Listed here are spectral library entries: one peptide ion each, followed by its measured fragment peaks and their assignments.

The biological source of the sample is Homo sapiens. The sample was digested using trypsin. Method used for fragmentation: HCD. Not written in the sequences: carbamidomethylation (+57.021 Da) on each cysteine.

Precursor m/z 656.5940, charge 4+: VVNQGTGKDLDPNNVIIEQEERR
186.124	3 "int GK"
199.144	18 "b2"
212.103	3 "int PN"
217.137	5
226.082	5
243.109	8 "int NQ"
283.143	3
313.187	4 "b3"
331.220	3 "y2"
480.249	3 "y7 2+"
493.924	3
499.601	14 "y12 3+"
534.284	3
536.791	9 "y8 2+"
562.294	4
586.328	5 "y9 2+"
594.646	15
598.549	4
643.346	7 "y10 2+"
643.839	5
648.793	4
675.685	4 "y17 3+"
687.328	5
700.366	7 "y11 2+"
709.366	3 "y18 3+"
717.335	4
722.369	3
722.701	5
728.373	24 "y19 3+"
733.376	3
740.377	5 "y12-NH3 2+"
748.895	100 "y12 2+"
765.058	4
765.387	19
771.059	6 "y20 3+"
774.392	3
775.862	15
792.049	3
794.413	3
797.395	10 "y13-H2O 2+"
799.375	3
803.073	5
803.405	19
806.410	12 "y13 2+"
809.075	66 "y21 3+"
822.844	3
825.398	5
831.360	3
836.760	5
842.097	15 "y22 3+"
842.430	27 "y22 3+ M+1"
843.075	7
848.397	7
862.952	11 "y14 2+"
891.466	5
912.424	4
920.464	22 "y15 2+"
929.436	10
984.510	3 "y16 2+"
1013.028	9 "y17 2+"
1028.496	3
1092.064	12 "y19 2+"
1093.048	5
1127.560	5 "b11"
Match probability: 99%